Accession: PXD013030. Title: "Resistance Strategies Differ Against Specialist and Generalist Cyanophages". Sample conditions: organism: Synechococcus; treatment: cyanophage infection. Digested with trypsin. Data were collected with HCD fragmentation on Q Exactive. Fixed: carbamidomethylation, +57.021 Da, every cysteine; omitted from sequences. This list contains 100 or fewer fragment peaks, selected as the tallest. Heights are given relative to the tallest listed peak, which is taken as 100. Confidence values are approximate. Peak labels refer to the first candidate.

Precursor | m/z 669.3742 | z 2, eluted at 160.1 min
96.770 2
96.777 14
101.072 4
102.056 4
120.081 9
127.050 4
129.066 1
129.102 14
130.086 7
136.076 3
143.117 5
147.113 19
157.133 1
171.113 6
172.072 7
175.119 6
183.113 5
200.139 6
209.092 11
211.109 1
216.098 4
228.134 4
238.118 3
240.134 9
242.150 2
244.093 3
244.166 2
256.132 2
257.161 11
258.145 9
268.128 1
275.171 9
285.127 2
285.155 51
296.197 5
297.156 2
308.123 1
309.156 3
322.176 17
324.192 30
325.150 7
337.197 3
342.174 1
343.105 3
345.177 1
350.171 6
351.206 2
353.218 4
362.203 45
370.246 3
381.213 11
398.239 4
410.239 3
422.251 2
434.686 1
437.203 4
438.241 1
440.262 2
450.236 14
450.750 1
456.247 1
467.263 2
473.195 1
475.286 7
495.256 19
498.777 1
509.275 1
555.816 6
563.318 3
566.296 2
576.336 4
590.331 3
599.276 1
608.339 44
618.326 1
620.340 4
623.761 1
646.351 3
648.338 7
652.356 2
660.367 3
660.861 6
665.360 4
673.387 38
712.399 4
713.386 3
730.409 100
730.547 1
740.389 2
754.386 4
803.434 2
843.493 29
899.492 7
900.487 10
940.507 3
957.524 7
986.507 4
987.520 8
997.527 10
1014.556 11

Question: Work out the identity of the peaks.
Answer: 147.113: y1, 275.171: y2, 362.203: y3, 475.286: y4, 576.336: y5, 673.387: y6, 337.197: y6++, 730.409: y7, 843.493: y8, 422.251: y8++, 1014.556: y10, 211.109: b2, 324.192: b3, 381.213: b4, 495.256: b5, 608.339: b6, 665.360: b7, 129.102: y1-H2O, 130.086: y1-NH3, 257.161: y2-H2O, 258.145: y2-NH3, 345.177: y3-NH3, 712.399: y7-H2O, 713.386: y7-NH3, 940.507: y9-NH3, 997.527: y10-NH3, 498.777: y10-H2O++, 555.816: y11-NH3++, 590.331: b6-H2O, 648.338: b7-NH3, 183.113: a2, 296.197: a3, 353.218: a4, 467.263: a5, 660.367: prec-H2O++, 660.861: prec-NH3++, 143.117: int LG-CO, 171.113: int LG, 172.072: int GN, 200.139: int NL-CO, 216.098: int SQ, 228.134: int NL, 285.155: int LGN, 342.174: int GNLG, 398.239: int LGNL, 101.072: immonium Q

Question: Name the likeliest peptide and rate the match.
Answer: [Gln->pyro-Glu]-QVLGNLGPTISQK
Certainty: very strong, 99%
Alternative assignments: none close

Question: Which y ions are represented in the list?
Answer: y1, y2, y3, y4, y5, y6, y7, y8 and y10.